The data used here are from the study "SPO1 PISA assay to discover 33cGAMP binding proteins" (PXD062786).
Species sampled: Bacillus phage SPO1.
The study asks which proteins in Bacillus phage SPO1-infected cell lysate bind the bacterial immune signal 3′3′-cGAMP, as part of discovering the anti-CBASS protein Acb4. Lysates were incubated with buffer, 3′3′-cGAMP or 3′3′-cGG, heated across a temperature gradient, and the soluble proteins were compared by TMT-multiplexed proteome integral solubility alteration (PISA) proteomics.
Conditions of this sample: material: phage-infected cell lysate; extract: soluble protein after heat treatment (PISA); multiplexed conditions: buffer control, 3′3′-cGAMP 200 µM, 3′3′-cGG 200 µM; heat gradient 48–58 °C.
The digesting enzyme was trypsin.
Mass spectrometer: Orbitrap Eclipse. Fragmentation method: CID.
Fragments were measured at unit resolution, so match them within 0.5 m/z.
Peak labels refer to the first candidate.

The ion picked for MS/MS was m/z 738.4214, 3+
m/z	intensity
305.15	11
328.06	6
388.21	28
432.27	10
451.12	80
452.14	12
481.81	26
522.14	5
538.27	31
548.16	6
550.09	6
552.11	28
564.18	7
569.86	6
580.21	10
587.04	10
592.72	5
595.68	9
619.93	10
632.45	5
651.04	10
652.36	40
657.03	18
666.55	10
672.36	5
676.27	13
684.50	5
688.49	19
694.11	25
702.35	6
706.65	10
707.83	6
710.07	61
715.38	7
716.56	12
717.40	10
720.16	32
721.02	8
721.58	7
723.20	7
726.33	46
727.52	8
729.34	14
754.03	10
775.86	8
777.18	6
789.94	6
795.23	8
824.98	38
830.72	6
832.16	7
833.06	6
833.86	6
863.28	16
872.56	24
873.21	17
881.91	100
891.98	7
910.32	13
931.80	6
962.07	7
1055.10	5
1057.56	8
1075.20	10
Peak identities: 451.12 [y1 +K[TMTpro]], 552.11 [y2 +T], 795.23 [y4 +DQ], 910.32 [y5 +D], 676.27 [y9 2+], 754.03 [y11 2+ +GV], 863.28 [b6], 481.81 [b7 2+ +V], 538.27 [b8 2+ +I], 595.68 [b9 2+ +D], 652.36 [b10 2+ +I], 710.07 [b11 2+ +D], 881.91 [b14 2+ +DQT], 777.18 [y4-H2O], 452.14 [y1 iso1]
Sequence: [TMTpro]-TTLSGVVIDIDDQTK[TMTpro] - secure
Theoretical neutral mass: 2212.2448 Da; Cleavages seen: 9 of 14; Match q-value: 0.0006; Observed mass: 2212.242 Da; Order not fixed by the main ion series: T1-S4, G5-V6, D12-Q13